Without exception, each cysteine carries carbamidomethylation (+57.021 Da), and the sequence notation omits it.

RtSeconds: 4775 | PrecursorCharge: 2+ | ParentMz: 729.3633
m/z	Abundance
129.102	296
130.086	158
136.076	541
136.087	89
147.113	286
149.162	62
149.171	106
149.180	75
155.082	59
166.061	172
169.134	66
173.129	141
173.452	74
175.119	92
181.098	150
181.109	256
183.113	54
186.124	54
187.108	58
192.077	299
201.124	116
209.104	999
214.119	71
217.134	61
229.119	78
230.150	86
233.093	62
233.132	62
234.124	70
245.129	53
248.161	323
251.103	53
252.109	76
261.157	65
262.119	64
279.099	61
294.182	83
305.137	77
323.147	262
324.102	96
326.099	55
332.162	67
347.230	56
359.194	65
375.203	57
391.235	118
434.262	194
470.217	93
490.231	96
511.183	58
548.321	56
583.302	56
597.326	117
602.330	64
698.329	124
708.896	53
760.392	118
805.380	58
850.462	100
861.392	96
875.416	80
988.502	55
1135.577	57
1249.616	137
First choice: AHNFLDYYSVTK
How sure: probable
Other possibilities: -
Chemical formula: C68H96N16O20; Calculated monoisotopic mass: 1456.6987 Da; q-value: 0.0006; Protein: histidine kinase (HMPREF0397_0440, D5RB55); Position in protein: 105-116; Residues the ladder does not order: A1-H2
Peak assignments: {"129.102": "y1-H2O", "130.086": "y1-NH3", "136.076": "imm(Y)", "147.113": "y1", "173.129": "internal VT-CO", "181.109": "a2", "183.113": "internal VT-H2O", "187.108": "internal SV", "201.124": "internal VT", "209.104": "b2", "229.119": "internal LD", "230.150": "y2-H2O", "233.093": "internal YS-H2O", "234.124": "internal NF-CO", "248.161": "y2", "251.103": "internal YS", "252.109": "internal HN", "262.119": "internal NF", "279.099": "internal DY", "305.137": "b3-H2O", "323.147": "b3", "347.230": "y3", "375.203": "internal NFL", "434.262": "y4", "470.217": "b4", "490.231": "internal NFLD", "583.302": "b5", "597.326": "y5", "698.329": "b6", "760.392": "y6", "861.392": "b7", "875.416": "y7", "988.502": "y8", "1135.577": "y9", "1249.616": "y10"}

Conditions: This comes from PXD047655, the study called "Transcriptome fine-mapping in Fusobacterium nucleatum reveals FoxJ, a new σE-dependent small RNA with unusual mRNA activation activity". Species sampled: Fusobacterium nucleatum subsp. nucleatum ATCC 23726. Conditions of this sample: strain: ATCC 23726; material: cells; genome: NZ_CP028109.1. The sample was digested using trypsin. The instrument in this experiment was Orbitrap Fusion; ions were fragmented by HCD.